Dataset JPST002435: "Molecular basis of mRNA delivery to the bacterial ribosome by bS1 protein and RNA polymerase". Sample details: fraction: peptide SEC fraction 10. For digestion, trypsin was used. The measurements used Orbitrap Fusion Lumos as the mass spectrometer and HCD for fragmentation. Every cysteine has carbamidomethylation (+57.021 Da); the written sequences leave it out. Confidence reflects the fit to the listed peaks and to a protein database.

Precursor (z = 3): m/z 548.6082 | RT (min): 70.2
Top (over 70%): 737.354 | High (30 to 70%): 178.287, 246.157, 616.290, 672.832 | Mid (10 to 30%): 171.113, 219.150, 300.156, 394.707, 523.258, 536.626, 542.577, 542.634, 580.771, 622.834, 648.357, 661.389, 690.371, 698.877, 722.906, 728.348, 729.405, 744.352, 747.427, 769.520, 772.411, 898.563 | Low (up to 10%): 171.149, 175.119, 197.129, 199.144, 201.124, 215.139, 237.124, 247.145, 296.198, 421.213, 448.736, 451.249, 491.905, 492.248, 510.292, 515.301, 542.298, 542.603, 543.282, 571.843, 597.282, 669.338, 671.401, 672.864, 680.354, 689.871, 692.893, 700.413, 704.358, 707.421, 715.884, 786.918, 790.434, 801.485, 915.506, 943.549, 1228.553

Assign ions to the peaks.
737.35 (y13(2+)), 672.83 (y12(2+)), 616.29 (y11(2+)), 246.16 (y2), 580.77 (y10(2+)), 728.35 (y13-18(2+)), 171.11 (b2), 300.16 (b3), 523.26 (y9(2+)), 215.14 (internal-LT), 542.60 (precursor-18(3+)), 197.13 (internal-LT-18), 175.12 (y1), 704.36 (y6), 421.21 (y7(2+)), 491.91 (y13(3+))

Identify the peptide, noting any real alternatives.
GIELAN(+0.98)GFHELTDAR (0.99)